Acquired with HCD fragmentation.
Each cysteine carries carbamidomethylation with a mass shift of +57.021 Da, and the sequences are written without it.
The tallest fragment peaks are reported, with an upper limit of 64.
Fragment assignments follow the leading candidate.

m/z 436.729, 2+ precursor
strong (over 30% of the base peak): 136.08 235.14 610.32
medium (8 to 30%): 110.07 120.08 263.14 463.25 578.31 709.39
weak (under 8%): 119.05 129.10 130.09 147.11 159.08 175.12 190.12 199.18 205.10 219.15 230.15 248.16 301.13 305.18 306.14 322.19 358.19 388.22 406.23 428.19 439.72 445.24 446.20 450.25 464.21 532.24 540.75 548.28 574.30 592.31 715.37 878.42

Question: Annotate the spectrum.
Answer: y1 +K at 147.11, y2 +T at 248.16, y3 +G at 305.18, y4 +T at 406.23, y5 +G at 463.25, y6 +F at 610.32, y7 +V at 709.39, b2 +YV at 263.14, y1-H2O at 129.10, y1-NH3 at 130.09, y2-H2O at 230.15, y4-H2O at 388.22, y5-H2O at 445.24, y6-H2O at 592.31, a2 at 235.14, GT internal at 159.08, FG internal at 205.10, FGT internal at 306.14, imm. F at 120.08, imm. Y at 136.08

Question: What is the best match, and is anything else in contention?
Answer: YVFGTGTK, probability 0.99

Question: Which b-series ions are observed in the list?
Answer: b2.

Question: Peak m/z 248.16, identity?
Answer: At m/z 248.16: y2, corresponding to the last 2 residues (TK), charge 1+.